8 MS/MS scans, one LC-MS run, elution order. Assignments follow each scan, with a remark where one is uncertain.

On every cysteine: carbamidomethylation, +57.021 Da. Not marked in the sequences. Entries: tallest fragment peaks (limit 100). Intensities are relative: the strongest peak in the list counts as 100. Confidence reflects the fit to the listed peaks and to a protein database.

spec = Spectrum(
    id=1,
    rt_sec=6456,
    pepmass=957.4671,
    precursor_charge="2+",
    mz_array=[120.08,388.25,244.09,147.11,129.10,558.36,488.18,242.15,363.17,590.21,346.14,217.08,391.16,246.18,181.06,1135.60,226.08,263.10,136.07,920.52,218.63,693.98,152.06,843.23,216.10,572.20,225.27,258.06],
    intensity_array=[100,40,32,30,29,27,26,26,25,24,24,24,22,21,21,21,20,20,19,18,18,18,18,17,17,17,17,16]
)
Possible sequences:
* QDFDTATSQYAQAVAAVK (strong, 90%)
Ions assigned: 120.08 [F immonium] | 129.10 [y(1)-H2O] | 136.07 [Y immonium] | 147.11 [y(1)] | 216.10 [a(2)] | 217.08 [DT internal] | 226.08 [b(2)-H2O] | 242.15 [AVA internal] | 244.09 [b(2)] | 246.18 [y(2)] | 263.10 [DF internal] | 363.17 [a(3)] | 388.25 [y(4)] | 391.16 [b(3)] | 488.18 [b(4)-H2O] | 558.36 [y(6)] | 590.21 [b(5)-NH3] | 920.52 [y(9)] | 1135.60 [y(11)]

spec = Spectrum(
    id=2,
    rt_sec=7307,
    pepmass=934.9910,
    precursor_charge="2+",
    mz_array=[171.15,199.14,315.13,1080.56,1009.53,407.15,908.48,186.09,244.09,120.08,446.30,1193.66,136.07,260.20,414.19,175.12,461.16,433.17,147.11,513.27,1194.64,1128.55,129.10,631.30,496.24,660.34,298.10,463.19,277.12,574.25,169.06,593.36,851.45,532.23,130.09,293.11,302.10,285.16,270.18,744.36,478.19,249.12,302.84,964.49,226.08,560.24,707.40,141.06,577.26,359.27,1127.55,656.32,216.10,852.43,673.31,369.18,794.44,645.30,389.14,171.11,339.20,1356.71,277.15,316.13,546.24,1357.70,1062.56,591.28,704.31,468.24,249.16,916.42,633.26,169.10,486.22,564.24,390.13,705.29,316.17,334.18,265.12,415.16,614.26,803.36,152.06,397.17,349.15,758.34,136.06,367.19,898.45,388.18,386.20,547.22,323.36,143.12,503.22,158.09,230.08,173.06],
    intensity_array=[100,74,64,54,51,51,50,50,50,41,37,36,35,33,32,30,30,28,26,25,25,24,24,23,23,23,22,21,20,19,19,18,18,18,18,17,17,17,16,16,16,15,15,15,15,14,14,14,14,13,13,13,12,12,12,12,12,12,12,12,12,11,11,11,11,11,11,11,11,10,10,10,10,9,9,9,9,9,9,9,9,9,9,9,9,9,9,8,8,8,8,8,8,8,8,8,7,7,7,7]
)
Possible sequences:
* VVANEYLATGGSNFSVLK (very strong, 99%)
Ions assigned: 120.08 [F immonium] | 129.10 [y(1)-H2O] | 130.09 [y(1)-NH3] | 136.07 [Y immonium] | 147.11 [y(1)] | 171.15 [a(2)] | 199.14 [b(2)] | 216.10 [TGG internal] | 260.20 [y(2)] | 270.18 [b(3)] | 285.16 [VAN internal] | 315.13 [ANE internal] | 359.27 [y(3)] | 367.19 [b(4)-NH3] | 389.14 [NEY-H2O internal] | 407.15 [NEY internal] | 414.19 [VANE internal] | 446.30 [y(4)] | 478.19 [ANEY internal] | 496.24 [b(5)-NH3] | 513.27 [b(5)] | 593.36 [y(5)] | 707.40 [y(6)] | 794.44 [y(7)] | 851.45 [y(8)] | 908.48 [y(9)] | 1009.53 [y(10)] | 1062.56 [y(11)-H2O] | 1080.56 [y(11)] | 1193.66 [y(12)] | 1356.71 [y(13)]
Likely interfering peptide: GDEIAAVVLQVDAERER (2+, m/z 935.49): 173.06 [b(2)] | 175.12 [y(1)] | 302.10 [b(3)] | 486.22 [b(5)] | 656.32 [b(7)] | 660.34 [y(5)]

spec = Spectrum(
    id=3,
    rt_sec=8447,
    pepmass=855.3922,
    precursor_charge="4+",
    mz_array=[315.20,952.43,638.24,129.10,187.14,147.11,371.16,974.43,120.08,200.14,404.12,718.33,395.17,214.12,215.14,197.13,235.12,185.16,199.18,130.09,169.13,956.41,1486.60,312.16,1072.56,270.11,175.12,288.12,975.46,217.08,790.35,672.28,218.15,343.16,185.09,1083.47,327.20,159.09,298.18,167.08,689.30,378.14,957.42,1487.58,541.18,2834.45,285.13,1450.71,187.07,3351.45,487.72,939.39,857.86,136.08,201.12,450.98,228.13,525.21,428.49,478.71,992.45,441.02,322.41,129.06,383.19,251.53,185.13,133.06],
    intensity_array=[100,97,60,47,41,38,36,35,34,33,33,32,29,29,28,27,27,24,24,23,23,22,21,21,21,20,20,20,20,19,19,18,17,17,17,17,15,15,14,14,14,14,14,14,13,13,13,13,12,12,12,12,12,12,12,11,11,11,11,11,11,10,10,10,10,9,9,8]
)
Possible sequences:
* QEHFFTTTLTDATIVNIDCQMPHCQDPAK (strong, 90%)
Ions assigned: 120.08 [F immonium] | 129.10 [y(1)-H2O] | 130.09 [y(1)-NH3] | 147.11 [y(1)] | 200.14 [y(2)-H2O] | 201.12 [y(2)-NH3] | 218.15 [y(2)] | 270.11 [TDA-H2O internal] | 288.12 [TDA internal] | 298.18 [y(3)-NH3] | 315.20 [y(3)] | 327.20 [IVN internal] | 343.16 [NID internal] | 378.14 [b(3)-NH3] | 395.17 [b(3)] | 404.12 [DCQ internal] | 487.72 [b(8)-H2O++] | 525.21 [b(4)-NH3] | 541.18 [HCQD internal] | 638.24 [PHCQD internal] | 672.28 [b(5)-NH3] | 689.30 [b(5)] | 790.35 [b(6)] | 952.43 [y(8)] | 974.43 [b(8)-H2O] | 992.45 [b(8)] | 1083.47 [y(9)]

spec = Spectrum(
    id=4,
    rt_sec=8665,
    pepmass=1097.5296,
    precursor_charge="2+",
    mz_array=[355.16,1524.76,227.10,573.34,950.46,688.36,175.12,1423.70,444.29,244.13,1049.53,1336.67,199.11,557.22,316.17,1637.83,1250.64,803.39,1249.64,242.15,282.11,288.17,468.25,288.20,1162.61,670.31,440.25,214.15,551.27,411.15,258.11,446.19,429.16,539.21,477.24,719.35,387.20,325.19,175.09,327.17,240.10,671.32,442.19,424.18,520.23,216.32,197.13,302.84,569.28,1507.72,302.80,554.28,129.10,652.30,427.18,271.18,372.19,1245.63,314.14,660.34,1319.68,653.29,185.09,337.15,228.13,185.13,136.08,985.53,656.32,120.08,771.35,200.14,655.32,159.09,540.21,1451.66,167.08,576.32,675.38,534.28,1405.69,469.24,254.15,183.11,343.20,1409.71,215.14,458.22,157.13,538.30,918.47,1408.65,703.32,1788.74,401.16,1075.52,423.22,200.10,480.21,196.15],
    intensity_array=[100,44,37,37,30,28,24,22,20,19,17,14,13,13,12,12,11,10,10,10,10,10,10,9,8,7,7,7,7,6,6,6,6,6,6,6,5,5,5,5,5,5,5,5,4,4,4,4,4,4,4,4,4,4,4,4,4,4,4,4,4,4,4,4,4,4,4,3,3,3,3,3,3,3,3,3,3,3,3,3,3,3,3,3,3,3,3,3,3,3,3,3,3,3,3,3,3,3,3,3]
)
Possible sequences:
* DSPEQITSSSLVFDDEGVIR (very strong, 99%)
Ions assigned: 120.08 [F immonium] | 167.08 [SP-H2O internal] | 175.12 [y(1)] | 185.09 [SP internal] | 197.13 [IT-H2O internal] | 199.11 [PE-CO internal] | 214.15 [QI-CO internal] | 215.14 [IT internal] | 227.10 [PE internal] | 240.10 [EQ-H2O internal] | 242.15 [QI internal] | 258.11 [EQ internal] | 271.18 [y(2)-NH3] | 282.11 [b(3)-H2O] | 288.20 [y(2)] | 314.14 [SPE internal] | 325.19 [QIT-H2O internal] | 337.15 [PEQ-H2O internal] | 343.20 [QIT internal] | 355.16 [PEQ internal] | 411.15 [b(4)-H2O] | 429.16 [b(4)] | 442.19 [SPEQ internal] | 444.29 [y(4)] | 468.25 [PEQI internal] | 539.21 [b(5)-H2O] | 557.22 [b(5)] | 573.34 [y(5)] | 652.30 [b(6)-H2O] | 670.31 [b(6)] | 688.36 [y(6)] | 771.35 [b(7)] | 803.39 [y(7)] | 950.46 [y(8)] | 1049.53 [y(9)] | 1162.61 [y(10)] | 1249.64 [y(11)] | 1250.64 [y(11) 13C] | 1336.67 [y(12)] | 1405.69 [y(13)-H2O] | 1423.70 [y(13)] | 1507.72 [y(14)-NH3] | 1524.76 [y(14)] | 1637.83 [y(15)]

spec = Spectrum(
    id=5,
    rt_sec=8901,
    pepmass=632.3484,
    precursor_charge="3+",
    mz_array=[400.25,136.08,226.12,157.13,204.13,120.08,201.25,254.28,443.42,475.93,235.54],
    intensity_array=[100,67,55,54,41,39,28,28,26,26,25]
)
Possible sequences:
* AIGEELCPQLGITIPVGK (weak, 60%)
* other (weak, 40%)
Ions assigned: 157.13 [a(2)] | 204.13 [y(2)] | 400.25 [y(4)]

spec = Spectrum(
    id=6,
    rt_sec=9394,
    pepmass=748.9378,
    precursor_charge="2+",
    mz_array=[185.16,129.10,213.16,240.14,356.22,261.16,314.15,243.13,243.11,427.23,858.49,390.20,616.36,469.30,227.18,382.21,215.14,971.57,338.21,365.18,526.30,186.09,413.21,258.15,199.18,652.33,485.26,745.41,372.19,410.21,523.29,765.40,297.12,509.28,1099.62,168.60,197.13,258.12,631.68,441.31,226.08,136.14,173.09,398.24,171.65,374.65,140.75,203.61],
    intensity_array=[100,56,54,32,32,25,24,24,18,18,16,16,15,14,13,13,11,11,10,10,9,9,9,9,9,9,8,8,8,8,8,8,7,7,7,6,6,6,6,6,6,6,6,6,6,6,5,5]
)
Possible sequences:
* IVANQIIELLEKN (very strong, 99%)
Ions assigned: 185.16 [a(2)] | 213.16 [b(2)] | 261.16 [y(2)] | 314.15 [ANQ internal] | 372.19 [y(3)-H2O] | 390.20 [y(3)] | 398.24 [b(4)] | 413.21 [VANQ internal] | 427.23 [ANQI internal] | 469.30 [IIEL internal] | 485.26 [ELLE internal] | 509.28 [b(5)-NH3] | 526.30 [b(5)] | 616.36 [y(5)] | 745.41 [y(6)] | 858.49 [y(7)] | 971.57 [y(8)] | 1099.62 [y(9)]

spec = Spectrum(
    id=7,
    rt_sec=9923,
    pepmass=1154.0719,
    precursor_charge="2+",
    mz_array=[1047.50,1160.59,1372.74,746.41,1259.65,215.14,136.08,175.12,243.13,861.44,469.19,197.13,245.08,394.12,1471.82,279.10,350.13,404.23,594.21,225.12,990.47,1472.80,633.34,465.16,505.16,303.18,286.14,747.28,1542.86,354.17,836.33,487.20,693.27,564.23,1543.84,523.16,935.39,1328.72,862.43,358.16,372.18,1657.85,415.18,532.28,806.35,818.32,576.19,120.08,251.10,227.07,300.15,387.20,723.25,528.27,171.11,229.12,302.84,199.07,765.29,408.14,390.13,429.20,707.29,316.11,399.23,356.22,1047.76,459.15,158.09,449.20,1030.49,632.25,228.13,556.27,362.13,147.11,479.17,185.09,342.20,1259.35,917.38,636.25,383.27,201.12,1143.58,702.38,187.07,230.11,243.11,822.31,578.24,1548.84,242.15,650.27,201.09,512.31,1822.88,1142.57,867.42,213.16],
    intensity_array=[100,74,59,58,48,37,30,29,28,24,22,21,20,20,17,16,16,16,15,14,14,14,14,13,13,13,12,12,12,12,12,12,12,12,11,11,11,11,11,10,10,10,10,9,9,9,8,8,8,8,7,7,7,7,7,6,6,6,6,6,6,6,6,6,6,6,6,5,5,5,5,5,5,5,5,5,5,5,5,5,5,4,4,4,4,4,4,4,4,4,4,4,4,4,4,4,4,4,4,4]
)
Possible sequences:
* EIEDYDAVLVLGEDLTQTGAR (very strong, 99%)
Ions assigned: 136.08 [Y immonium] | 158.09 [y(1)-NH3] | 171.11 [AV internal] | 175.12 [y(1)] | 187.07 [DA internal] | 201.12 [DL-CO internal] | 213.16 [VL internal] | 215.14 [a(2)] | 225.12 [b(2)-H2O] | 227.07 [ED-H2O internal] | 229.12 [DL internal] | 230.11 [TQ internal] | 243.13 [b(2)] | 245.08 [ED internal] | 251.10 [DY-CO internal] | 279.10 [DY internal] | 286.14 [DAV internal] | 300.15 [LGE internal] | 303.18 [y(3)] | 350.13 [YDA internal] | 354.17 [b(3)-H2O] | 358.16 [IED internal] | 372.18 [b(3)] | 383.27 [AVLV internal] | 387.20 [y(4)-NH3] | 390.13 [EDY-H2O internal] | 394.12 [DYD internal] | 399.23 [DAVL internal] | 404.23 [y(4)] | 408.14 [EDY internal] | 415.18 [LGED internal] | 449.20 [YDAV internal] | 465.16 [DYDA internal] | 469.19 [b(4)-H2O] | 487.20 [b(4)] | 523.16 [EDYD internal] | 532.28 [y(5)] | 632.25 [b(5)-H2O] | 633.34 [y(6)] | 650.27 [b(5)] | 746.41 [y(7)] | 747.28 [b(6)-H2O] | 765.29 [b(6)] | 818.32 [b(7)-H2O] | 836.33 [b(7)] | 861.44 [y(8)] | 917.38 [b(8)-H2O] | 935.39 [b(8)] | 990.47 [y(9)] | 1047.50 [y(10)] | 1142.57 [y(11)-H2O] | 1143.58 [y(11)-NH3] | 1160.59 [y(11)] | 1259.65 [y(12)] | 1372.74 [y(13)] | 1471.82 [y(14)] | 1542.86 [y(15)] | 1657.85 [y(16)]

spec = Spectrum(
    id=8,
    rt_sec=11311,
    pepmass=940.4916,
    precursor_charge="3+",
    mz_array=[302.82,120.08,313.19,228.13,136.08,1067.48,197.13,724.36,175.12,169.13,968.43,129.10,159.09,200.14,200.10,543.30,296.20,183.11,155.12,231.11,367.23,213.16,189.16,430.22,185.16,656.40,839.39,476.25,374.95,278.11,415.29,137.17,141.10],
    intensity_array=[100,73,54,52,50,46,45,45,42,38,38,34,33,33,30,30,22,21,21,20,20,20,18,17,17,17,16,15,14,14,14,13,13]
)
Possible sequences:
* IAQMVIVPVVQAEFNIVEDFTATER (strong, 90%)
Ions assigned: 120.08 [F immonium] | 175.12 [y(1)] | 296.20 [VPV internal] | 313.19 [b(3)] | 476.25 [y(4)] | 543.30 [b(5)] | 724.36 [y(6)] | 839.39 [y(7)] | 968.43 [y(8)] | 1067.48 [y(9)]

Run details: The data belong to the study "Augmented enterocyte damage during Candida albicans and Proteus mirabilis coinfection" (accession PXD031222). Species listed for the study: Candida albicans and Proteus mirabilis HI4320. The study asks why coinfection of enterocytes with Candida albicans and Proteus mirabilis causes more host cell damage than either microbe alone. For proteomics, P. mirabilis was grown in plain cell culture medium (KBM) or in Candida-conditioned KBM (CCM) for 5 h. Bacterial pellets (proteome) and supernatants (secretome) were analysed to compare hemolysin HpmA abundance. Recorded for this sample: strain: HI4320; medium: KBM cell culture medium; treatment: none (unconditioned medium); time: 5 h. Proteins were cut into peptides with trypsin. Instrument used: Q Exactive HF.